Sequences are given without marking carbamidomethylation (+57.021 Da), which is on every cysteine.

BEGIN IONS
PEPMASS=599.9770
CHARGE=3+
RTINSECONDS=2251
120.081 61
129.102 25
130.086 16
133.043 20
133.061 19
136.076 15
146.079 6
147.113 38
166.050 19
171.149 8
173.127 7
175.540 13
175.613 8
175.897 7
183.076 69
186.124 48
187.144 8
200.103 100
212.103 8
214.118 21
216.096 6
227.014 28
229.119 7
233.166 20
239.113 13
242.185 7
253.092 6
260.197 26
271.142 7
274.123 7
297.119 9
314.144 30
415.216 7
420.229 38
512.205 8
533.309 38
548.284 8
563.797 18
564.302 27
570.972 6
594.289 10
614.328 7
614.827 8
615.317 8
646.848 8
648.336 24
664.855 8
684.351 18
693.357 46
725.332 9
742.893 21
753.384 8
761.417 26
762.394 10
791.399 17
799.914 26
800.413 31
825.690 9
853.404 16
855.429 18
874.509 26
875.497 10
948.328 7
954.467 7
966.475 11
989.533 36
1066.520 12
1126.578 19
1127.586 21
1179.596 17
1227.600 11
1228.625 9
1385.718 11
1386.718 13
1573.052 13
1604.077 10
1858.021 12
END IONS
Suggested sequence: AQNVGTTHDLLDICLK
Probability correct: 0.99
Elemental formula: C76H128N22O26S | Theoretical neutral mass: 1796.9091 Da | Intensity explained: 65% | Bond coverage: 14 of 15
Peaks accounted for: {"y1": 147.113, "y2": 260.197, "y3": 420.229, "y4": 533.309, "y5": 648.336, "y6": 761.417, "y7": 874.509, "y8": 989.533, "y9": 1126.578, "y9^2+": 563.797, "y10^2+": 614.328, "y11^2+": 664.855, "y12": 1385.718, "y12^2+": 693.357, "y13^2+": 742.893, "y14^2+": 799.914, "b2": 200.103, "b3": 314.144, "y1-H2O": 129.102, "y1-NH3": 130.086, "y2-H2O": 242.185, "y12-H2O^2+": 684.351, "y14-NH3^2+": 791.399, "y15-NH3^2+": 855.429, "b2-NH3": 183.076, "b3-NH3": 297.119, "internal NV-CO": 186.124, "internal NV": 214.118, "internal DL": 229.119, "internal TH": 239.113, "internal HD": 253.092, "internal NVG": 271.142, "internal IC": 274.123, "imm(C(cam))": 133.043, "y10^2+ isotope": 614.827, "y14^2+ isotope": 800.413, "y9 isotope": 1127.586, "y12 isotope": 1386.718}

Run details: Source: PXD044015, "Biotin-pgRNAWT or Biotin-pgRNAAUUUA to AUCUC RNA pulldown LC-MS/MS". Sample source (organism): Homo sapiens. Sample conditions: material: cell lysate; extract: RNA pulldown eluate (biotinylated pgRNA bait). Peptides were produced with trypsin as the protease. The peptide ions were fragmented by HCD; the mass spectrometer was Orbitrap Exploris 480.